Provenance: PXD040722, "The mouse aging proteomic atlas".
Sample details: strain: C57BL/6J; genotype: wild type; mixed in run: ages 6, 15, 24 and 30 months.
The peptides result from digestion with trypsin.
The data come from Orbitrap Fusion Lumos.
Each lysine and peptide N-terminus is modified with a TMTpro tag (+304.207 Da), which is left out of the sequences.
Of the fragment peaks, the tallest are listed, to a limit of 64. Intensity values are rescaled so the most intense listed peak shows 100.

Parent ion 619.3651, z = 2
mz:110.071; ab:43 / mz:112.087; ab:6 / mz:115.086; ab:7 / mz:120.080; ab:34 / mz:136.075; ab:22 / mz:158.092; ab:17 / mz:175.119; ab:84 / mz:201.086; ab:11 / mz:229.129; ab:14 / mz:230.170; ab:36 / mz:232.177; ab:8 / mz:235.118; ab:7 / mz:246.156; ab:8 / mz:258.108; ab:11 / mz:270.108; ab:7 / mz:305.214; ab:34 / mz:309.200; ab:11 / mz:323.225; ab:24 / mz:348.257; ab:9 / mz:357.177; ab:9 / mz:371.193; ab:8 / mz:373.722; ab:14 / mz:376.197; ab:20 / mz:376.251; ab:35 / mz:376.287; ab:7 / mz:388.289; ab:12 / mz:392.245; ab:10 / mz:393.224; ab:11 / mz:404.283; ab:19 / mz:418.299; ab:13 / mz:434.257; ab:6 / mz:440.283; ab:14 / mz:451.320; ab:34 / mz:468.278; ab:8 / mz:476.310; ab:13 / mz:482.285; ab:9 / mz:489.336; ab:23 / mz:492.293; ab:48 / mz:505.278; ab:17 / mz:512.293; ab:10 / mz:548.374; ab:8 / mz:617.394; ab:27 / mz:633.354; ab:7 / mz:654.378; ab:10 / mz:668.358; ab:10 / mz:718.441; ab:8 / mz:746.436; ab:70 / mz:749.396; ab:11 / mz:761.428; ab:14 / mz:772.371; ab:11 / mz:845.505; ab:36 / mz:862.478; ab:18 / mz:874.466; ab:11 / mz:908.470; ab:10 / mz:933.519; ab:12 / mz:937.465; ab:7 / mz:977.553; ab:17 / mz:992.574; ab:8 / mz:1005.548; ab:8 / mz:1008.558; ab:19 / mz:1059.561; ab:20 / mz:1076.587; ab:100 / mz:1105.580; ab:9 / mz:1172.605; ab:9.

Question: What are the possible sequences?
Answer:
#1 AIQEVFAR	0.99

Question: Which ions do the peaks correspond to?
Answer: 112.09 is immonium R-NH3, 120.08 is immonium F, 158.09 is y(1)-NH3, 175.12 is y(1), 229.13 is y(2)-NH3, 246.16 is y(2), 305.21 is intact tag, 348.26 is a(1), 357.18 is int. QEV, 371.19 is int. IQE, 376.20 is y(3)-NH3, 376.25 is b(1), 393.22 is y(3), 489.34 is b(2), 492.29 is y(4), 617.39 is b(3), 718.44 is a(4), 746.44 is b(4), 749.40 is y(6), 845.51 is b(5), 862.48 is y(7), 992.57 is b(6)

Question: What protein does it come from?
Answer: Pericentrin (Pcnt, P48725), residues 2100 to 2107.

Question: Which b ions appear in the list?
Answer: b1, b2, b3, b4, b5 and b6.

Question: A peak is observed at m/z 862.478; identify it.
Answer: mz=862.478; ion=y(7); description=the last 7 residues (IQEVFAR), charge 1+